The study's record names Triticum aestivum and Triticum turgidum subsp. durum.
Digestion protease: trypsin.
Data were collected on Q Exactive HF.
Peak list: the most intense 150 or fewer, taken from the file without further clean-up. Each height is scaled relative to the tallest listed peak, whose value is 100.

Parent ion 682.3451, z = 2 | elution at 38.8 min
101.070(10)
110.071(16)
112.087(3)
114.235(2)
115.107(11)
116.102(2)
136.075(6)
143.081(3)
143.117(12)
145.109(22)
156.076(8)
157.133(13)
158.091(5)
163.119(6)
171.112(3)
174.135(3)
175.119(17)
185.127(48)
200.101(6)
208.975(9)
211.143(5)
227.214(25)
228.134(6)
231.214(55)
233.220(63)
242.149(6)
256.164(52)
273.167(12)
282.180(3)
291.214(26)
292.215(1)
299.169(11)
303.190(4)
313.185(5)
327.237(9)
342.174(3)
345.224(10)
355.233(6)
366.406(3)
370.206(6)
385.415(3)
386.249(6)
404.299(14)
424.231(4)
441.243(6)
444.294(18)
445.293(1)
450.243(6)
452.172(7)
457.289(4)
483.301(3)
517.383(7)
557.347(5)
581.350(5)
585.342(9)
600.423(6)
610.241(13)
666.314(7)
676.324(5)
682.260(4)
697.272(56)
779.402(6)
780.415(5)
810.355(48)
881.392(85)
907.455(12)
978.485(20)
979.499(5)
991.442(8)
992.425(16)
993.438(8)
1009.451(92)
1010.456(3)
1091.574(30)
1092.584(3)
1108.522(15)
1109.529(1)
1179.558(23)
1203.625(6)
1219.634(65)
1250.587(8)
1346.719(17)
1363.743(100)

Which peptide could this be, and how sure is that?
IAAVQALSGTGAC(+45.99)R (99%)

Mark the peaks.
[(175.119, "y1+"), (452.172, "y4+"), (610.241, "y6+"), (697.272, "y7+"), (810.355, "y8+"), (881.392, "y9+"), (1009.451, "y10+"), (1108.522, "y11+"), (1179.558, "y12+"), (1250.587, "y13+"), (185.127, "b2+"), (256.164, "b3+"), (355.233, "b4+"), (158.091, "y1-NH3+"), (991.442, "y10-H2O+"), (992.425, "y10-NH3+"), (157.133, "a2+"), (327.237, "a4+"), (143.081, "int AA"), (143.117, "int AV-CO"), (171.112, "int AV"), (200.101, "int QA"), (228.134, "int VQ"), (242.149, "int AAV"), (299.169, "int AVQ"), (313.185, "int QAL"), (370.206, "int AAVQ"), (101.070, "imm. Q"), (112.087, "imm. R-NH3"), (115.107, "tag reporter"), (116.102, "tag reporter"), (1010.456, "y10+ 13C"), (1109.529, "y11+ 13C")]